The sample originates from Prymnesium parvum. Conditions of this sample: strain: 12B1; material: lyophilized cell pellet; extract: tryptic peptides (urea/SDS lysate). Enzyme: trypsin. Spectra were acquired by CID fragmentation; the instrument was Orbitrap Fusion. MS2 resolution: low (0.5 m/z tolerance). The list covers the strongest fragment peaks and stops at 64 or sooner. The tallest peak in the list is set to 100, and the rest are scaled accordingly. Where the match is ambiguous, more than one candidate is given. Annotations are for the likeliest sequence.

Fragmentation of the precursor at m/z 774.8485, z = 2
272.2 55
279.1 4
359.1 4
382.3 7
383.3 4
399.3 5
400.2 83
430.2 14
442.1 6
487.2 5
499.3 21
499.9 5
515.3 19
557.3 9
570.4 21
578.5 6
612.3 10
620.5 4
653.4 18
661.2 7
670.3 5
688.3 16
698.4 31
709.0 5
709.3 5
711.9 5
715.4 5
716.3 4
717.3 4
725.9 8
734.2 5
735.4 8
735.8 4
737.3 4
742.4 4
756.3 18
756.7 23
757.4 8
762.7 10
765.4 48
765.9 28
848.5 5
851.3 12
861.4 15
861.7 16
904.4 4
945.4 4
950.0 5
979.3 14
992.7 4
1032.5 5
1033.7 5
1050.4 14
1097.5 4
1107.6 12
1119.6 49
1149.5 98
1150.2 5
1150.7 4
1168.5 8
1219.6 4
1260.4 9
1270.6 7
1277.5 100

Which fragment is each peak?
1277.5 -> b10; 1149.5 -> b9; 400.2 -> y3; 272.2 -> y2; 765.4 -> prec-H2O 2+; 698.4 -> y6; 499.3 -> y4; 570.4 -> y5; 688.3 -> b5; 861.4 -> y7; 979.3 -> b7; 1050.4 -> b8; 1107.6 -> y9; 851.3 -> b6; 557.3 -> b4; 1260.4 -> b10-NH3; 1270.6 -> y10; 382.3 -> y3-H2O; 442.1 -> b3; 1032.5 -> b8-H2O; 709.3 -> y11 2+; 670.3 -> b5-H2O; 279.1 -> b2

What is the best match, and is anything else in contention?
#1 MFYDMYQAVQPR	0.99

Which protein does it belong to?
Threonine dehydratase (AB1Y20_008456, A0AB34IQD1), residues 422 to 433.

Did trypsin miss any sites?
No, none.